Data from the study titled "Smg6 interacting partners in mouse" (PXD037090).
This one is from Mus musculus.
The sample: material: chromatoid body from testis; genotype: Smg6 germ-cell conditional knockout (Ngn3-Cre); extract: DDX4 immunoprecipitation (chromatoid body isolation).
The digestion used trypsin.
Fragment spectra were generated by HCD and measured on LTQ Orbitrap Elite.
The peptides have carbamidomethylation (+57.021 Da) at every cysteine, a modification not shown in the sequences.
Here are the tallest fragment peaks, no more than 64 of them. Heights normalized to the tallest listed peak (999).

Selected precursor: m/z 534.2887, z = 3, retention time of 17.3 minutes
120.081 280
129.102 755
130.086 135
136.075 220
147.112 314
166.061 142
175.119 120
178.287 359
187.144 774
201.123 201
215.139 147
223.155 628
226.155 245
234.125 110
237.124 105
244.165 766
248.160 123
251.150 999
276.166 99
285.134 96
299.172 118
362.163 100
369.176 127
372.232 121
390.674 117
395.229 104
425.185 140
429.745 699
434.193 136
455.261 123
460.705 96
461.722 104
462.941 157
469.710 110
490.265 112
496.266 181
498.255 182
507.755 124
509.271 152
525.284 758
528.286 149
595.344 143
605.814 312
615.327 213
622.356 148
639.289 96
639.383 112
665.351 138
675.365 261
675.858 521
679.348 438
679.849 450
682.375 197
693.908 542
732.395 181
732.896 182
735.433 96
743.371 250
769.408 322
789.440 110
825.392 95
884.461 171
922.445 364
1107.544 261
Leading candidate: HLTYLDDRPVFPK (confident)
Mods: none | Calculated mass: 1599.8409 Da | Precursor error: +2.1 ppm | Intensity explained: 48% | Cleavages seen: 8 of 12 | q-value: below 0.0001 | Protein: Dynein axonemal assembly factor 1 (Dnaaf1, Q9D2H9) | Location: 268-280 | Order not shown by the fragments: T3-D6, P9-V10
Fragment assignments:
y1+: 147.112
y2+: 244.165
y6++: 372.232
y7++: 429.745
y11++: 675.858
y12++: 732.395
b2+: 251.150
b6+: 743.371
b8++: 507.755
b10++: 605.814
b11++: 679.348
y1-H2O+: 129.102
y1-NH3+: 130.086
y2-H2O+: 226.155
a2+: 223.155
parent-H2O+++: 528.286
F immonium: 120.081
Y immonium: 136.075
b11++ M+1: 679.849
y12++ M+1: 732.896